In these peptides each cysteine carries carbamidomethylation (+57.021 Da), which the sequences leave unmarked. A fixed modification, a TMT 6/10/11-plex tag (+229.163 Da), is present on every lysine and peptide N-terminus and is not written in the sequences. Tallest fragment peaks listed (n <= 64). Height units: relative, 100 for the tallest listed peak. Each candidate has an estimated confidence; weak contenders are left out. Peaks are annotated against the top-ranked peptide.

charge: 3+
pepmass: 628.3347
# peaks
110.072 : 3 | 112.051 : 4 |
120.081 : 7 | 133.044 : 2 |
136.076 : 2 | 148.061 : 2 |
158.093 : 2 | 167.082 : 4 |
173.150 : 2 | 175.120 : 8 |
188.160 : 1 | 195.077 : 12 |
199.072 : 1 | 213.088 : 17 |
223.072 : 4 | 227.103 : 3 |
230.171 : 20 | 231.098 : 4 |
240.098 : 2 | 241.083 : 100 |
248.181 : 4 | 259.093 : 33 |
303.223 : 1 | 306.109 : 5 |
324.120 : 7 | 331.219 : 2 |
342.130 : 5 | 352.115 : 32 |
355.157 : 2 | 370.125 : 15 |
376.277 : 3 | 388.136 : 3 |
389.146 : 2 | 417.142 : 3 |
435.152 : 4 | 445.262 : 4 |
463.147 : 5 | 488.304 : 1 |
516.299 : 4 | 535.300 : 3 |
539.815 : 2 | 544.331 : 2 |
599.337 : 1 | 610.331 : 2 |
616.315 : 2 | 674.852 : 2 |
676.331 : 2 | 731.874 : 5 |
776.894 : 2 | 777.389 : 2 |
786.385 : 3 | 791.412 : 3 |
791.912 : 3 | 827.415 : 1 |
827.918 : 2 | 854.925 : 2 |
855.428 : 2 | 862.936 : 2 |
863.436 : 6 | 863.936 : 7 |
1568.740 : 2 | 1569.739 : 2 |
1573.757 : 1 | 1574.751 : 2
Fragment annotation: none
Peptide candidates: unknown
Measured neutral mass: 1881.982 Da

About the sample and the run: The origin of the sample is Mus musculus. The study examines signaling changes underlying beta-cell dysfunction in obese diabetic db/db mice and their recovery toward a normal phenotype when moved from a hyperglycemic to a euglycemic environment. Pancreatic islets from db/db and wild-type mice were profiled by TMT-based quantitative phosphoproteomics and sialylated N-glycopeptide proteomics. Conditions of this sample: strain: C57BL/6J; material: pancreatic islets.